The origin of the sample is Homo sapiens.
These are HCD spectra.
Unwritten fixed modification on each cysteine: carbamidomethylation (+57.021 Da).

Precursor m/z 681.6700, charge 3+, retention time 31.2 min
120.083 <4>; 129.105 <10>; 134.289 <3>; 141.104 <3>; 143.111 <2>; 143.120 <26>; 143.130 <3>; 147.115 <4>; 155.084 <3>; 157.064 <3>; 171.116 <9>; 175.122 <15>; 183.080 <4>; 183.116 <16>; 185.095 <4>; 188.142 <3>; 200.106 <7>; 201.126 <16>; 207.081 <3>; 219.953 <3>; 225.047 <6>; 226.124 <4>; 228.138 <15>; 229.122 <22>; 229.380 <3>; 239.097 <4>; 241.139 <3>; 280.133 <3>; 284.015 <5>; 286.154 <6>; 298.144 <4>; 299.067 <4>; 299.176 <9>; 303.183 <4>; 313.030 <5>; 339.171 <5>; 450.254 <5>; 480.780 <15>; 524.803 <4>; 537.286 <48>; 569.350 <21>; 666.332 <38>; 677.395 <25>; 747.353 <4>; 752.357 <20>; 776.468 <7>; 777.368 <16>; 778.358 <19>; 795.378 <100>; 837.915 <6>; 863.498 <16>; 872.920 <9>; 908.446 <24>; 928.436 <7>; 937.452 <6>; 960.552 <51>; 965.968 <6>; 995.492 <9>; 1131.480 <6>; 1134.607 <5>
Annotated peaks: y1 +R (175.12), y2 +Q (303.18), y3 +F (450.25), y4 +S (537.29), y5 +E (666.33), y6 +E (795.38), y8 +SI (995.49), y2-NH3 (286.15), y6-H2O (777.37), imm. F (120.08)
Sequence: [Acetyl]-FTKKNINCSIEESFQR
ID confidence: 0.99
Modified residues: acetylation on the N-terminus
Calculated mass: 2041.9891 Da
Intensity explained: 35%
Backbone bonds with an ion: 7 of 15
Protein: Hydroxymethylglutaryl-CoA lyase, mitochondrial (HMGCL, P35914)
Taxon: Homo sapiens
Neutral mass: 2041.988 Da
Stretches of unproven order: F1-C8, S9-I10